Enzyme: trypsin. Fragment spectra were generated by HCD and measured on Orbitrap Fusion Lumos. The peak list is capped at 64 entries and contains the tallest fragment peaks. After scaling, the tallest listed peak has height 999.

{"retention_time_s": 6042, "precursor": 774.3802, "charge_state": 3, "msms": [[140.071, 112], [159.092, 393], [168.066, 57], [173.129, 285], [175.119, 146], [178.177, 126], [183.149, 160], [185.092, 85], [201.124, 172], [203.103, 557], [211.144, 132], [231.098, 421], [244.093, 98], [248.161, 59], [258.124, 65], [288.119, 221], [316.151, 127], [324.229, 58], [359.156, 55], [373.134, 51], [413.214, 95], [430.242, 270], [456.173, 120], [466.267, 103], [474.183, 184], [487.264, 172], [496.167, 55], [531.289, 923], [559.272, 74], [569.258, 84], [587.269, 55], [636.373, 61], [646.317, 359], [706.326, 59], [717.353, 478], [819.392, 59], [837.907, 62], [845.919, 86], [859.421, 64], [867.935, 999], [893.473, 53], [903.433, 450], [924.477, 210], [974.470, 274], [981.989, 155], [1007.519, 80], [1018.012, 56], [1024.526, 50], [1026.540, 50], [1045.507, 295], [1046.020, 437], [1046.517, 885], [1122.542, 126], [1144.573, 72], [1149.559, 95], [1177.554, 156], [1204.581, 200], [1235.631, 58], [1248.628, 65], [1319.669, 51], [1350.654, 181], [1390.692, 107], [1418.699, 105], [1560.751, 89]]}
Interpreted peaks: no ion series assigned
Sequence: no peptide assigned
Precursor neutral mass: 2320.119 Da